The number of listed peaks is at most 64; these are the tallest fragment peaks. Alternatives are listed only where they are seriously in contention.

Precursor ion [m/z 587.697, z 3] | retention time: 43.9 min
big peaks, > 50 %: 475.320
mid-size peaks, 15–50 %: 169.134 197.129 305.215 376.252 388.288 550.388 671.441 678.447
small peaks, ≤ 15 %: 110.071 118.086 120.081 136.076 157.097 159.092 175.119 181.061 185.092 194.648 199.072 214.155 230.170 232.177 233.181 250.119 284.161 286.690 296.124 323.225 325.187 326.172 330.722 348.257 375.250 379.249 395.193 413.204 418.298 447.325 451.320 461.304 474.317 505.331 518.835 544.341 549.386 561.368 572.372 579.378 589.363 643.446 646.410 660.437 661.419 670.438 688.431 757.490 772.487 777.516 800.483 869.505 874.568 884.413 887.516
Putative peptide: (tmtpro)-AVPVESPVQK(tmtpro)V
Confidence: 0.99
Mods: a TMTpro tag on the N-terminus and a TMTpro tag on K10; Chemical formula: C68[13C]14H139N15[15N]4O22; Source protein: Adenosine 3'-phospho 5'-phosphosulfate transporter 1 (SLC35B2, Q8TB61); Protein's organism: Homo sapiens; Neutral mass: 1760.069 Da
Fragment ions:
- y_1, 118.086
- internal SP-CO, 157.097
- internal VP-CO, 169.134
- internal SP, 185.092
- internal VP, 197.129
- internal SPV, 284.161
- intact tag, 305.215
- internal PVQ, 325.187
- internal PVE, 326.172
- a_1, 348.257
- b_1, 376.252
- internal PVES, 413.204
- a_2, 447.325
- b_2, 475.320
- y_2, 550.388
- internal QK(tmtpro), 561.368
- b_3, 572.372
- a_4, 643.446
- y_3-H2O, 660.437
- y_3-NH3, 661.419
- b_4, 671.441
- y_3, 678.447
- internal PVQK(tmtpro), 757.490
- a_5, 772.487
- y_4, 777.516
- b_5, 800.483
- b_6-H2O, 869.505
- y_5, 874.568
- b_6, 887.516

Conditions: Species of origin: Homo sapiens. Recorded for this sample: strain: LNCaP; material: nuclear lysate. Digested with trypsin. Setup: Orbitrap Exploris 480, HCD.